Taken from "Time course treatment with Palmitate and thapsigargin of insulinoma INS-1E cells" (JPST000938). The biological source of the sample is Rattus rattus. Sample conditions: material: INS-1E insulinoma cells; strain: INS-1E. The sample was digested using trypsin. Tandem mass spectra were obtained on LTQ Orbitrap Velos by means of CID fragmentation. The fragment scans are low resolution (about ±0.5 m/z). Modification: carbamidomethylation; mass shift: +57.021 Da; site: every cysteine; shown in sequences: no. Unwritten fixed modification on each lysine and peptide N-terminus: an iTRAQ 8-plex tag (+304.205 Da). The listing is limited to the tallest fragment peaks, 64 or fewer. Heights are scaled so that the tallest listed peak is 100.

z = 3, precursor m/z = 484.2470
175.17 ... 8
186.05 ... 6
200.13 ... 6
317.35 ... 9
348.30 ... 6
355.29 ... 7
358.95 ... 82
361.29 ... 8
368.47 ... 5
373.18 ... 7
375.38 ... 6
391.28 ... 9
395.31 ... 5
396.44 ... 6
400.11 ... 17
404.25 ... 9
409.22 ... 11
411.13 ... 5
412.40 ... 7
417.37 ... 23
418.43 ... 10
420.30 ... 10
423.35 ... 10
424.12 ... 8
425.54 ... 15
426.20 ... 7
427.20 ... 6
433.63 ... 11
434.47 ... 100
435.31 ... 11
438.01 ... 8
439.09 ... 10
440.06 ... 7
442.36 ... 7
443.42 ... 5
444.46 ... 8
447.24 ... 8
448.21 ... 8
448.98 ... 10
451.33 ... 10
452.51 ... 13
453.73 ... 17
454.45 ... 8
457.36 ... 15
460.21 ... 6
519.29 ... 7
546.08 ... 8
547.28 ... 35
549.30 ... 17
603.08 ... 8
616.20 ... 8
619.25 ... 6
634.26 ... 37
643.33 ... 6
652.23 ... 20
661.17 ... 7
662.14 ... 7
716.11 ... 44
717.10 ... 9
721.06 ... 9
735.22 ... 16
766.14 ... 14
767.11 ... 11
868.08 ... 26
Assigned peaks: 358.95 y6²⁺ | 716.11 y6 | 634.26 b3 | 547.28 b2 | 652.23 b9²⁺ | 735.22 b4 | 452.51 y8²⁺ | 409.22 y7²⁺ | 717.10 y6 13C | 616.20 b3-H2O | 519.29 a2 | 619.25 y5
Interpretation: ELSTPERGEE (95%)
Theoretical neutral mass: 1449.7254 Da
Precursor mass error: -4.3 ppm
Bond coverage: 5 of 9
Protein: Testis expressed 264 (Tex264, A6I2V0)
Residues the ladder does not order: E1-L2, E6-E9